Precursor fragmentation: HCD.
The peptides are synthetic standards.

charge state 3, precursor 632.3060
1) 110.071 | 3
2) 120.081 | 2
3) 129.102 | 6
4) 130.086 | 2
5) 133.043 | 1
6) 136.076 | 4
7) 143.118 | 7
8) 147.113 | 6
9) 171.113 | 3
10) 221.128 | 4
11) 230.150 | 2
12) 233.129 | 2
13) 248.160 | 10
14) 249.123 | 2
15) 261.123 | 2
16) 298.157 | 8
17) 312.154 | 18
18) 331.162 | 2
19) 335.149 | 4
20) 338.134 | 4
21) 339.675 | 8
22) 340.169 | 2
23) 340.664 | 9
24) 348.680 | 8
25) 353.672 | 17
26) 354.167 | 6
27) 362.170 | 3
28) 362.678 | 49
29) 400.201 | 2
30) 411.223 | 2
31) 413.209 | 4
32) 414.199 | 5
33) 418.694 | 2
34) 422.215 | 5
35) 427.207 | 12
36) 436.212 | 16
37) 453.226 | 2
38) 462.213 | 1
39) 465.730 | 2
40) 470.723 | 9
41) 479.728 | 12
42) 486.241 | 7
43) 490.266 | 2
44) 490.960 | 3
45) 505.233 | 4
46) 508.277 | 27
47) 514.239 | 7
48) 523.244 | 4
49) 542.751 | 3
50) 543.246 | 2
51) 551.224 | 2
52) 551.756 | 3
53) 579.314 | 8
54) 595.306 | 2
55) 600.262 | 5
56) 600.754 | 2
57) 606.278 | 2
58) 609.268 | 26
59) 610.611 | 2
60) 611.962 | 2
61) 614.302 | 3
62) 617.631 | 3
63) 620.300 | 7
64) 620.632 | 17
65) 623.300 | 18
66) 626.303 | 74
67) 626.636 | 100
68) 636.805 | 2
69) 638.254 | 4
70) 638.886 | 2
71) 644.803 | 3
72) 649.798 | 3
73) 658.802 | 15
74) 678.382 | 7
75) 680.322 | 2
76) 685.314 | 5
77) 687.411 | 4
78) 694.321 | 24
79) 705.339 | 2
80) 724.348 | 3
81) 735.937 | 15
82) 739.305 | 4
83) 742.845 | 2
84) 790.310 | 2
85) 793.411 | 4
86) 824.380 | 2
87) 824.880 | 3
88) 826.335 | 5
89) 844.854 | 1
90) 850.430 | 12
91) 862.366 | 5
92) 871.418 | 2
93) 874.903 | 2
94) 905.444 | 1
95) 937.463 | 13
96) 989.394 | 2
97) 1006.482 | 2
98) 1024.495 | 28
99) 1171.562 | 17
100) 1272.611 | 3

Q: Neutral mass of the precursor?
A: 1893.896 Da, where the mass equals 3 times (m/z − 1.00728).

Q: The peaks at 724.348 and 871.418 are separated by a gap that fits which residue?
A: The gap comes to 147.070. The residue that fits is phenylalanine (F), residue mass 147.068.

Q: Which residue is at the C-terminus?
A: Lysine [K].

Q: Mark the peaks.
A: 147.113 = y1, 248.160 = y2, 411.223 = y3, 508.277 = y4, 579.314 = y5, 678.382 = y6, 793.411 = y7, 850.430 = y8, 937.463 = y9, 1024.495 = y10, 1171.562 = y11, 1272.611 = y12, 636.805 = y12++, 705.339 = y13++, 486.241 = b4, 623.300 = b5, 312.154 = b5++, 724.348 = b6, 362.678 = b6++, 871.418 = b7, 436.212 = b7++, 479.728 = b8++, 523.244 = b9++, 551.756 = b10++, 609.268 = b11++, 658.802 = b12++, 694.321 = b13++, 742.845 = b14++, 824.380 = b15++, 874.903 = b16++, 129.102 = y1-H2O, 130.086 = y1-NH3, 230.150 = y2-H2O, 490.266 = y4-H2O, 1006.482 = y10-H2O, 606.278 = b5-NH3, 353.672 = b6-H2O++, 354.167 = b6-NH3++, 427.207 = b7-H2O++, 470.723 = b8-H2O++, 514.239 = b9-H2O++, 542.751 = b10-H2O++, 543.246 = b10-NH3++, 600.262 = b11-H2O++, 600.754 = b11-NH3++, 649.798 = b12-H2O++, 685.314 = b13-H2O++, 595.306 = a5, 626.303 = p-H2O+++, 626.636 = p-NH3+++, 143.118 = int VA-CO, 171.113 = int VA, 221.128 = int TF-CO, 233.129 = int PY-CO, 249.123 = int TF, 261.123 = int PY, 362.170 = int PYT, 110.071 = imm. H, 120.081 = imm. F, 136.076 = imm. Y, 824.880 = b15++ isotope

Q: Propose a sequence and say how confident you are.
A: RQSNHTFSSGDVAPYTK
Match confidence: almost certain
Other candidates: nothing close

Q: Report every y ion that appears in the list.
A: y1, y2, y3, y4, y5, y6, y7, y8, y9, y10, y11, y12 and y13.

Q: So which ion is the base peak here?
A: The ion observed at m/z 626.636 is p-NH3+++. It represents the whole peptide after loss of ammonia.

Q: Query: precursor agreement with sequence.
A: The deviation from the calculated m/z of 632.3063 is -0.4 ppm.

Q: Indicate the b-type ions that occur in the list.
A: b4, b5, b6, b7, b8, b9, b10, b11, b12, b13, b14, b15 and b16.